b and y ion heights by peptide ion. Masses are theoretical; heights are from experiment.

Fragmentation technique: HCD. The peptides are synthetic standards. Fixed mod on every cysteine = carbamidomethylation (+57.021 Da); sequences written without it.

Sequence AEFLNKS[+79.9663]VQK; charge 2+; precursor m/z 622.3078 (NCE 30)
147.113 569 y1
201.087 999 b2
275.171 180 y2
348.155 879 b3
374.240 160 y3
392.192 20 y6^2
448.734 110 y7^2
461.239 100 b4
522.268 539 y8^2
541.238 130 y4
575.282 130 b5
586.789 80 y9^2
669.333 70 y5
703.377 170 b6
783.376 310 y6
896.460 220 y7
1043.529 170 y8
1097.503 60 b9

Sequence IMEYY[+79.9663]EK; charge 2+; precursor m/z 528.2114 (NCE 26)
147.113 170 y1
245.132 220 b2
374.174 10 b3
471.669 230 y6^2
682.248 190 y4
811.291 999 y5
942.331 889 y6

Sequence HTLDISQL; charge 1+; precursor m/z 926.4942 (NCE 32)
239.114 629 b2
260.160 50 y2
347.193 70 y3
352.198 180 b3
467.225 999 b4
580.309 490 b5
667.341 210 b6
795.400 210 b7

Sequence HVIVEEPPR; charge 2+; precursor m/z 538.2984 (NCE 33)
175.119 250 y1
237.135 490 b2
350.219 90 b3
369.224 290 y3
449.287 20 b4
498.267 100 y4
627.310 100 y5
707.372 30 b6
726.378 270 y6
839.462 999 y7
938.531 270 y8

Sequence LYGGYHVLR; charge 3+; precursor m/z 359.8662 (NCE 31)
175.119 370 y1
262.669 999 y4^2
277.155 20 b2
288.203 350 y2
344.200 230 y5^2
372.711 240 y6^2
387.271 729 y3
401.222 899 y7^2
482.754 180 y8^2
524.330 619 y4
687.394 70 y5
744.415 130 y6
801.437 350 y7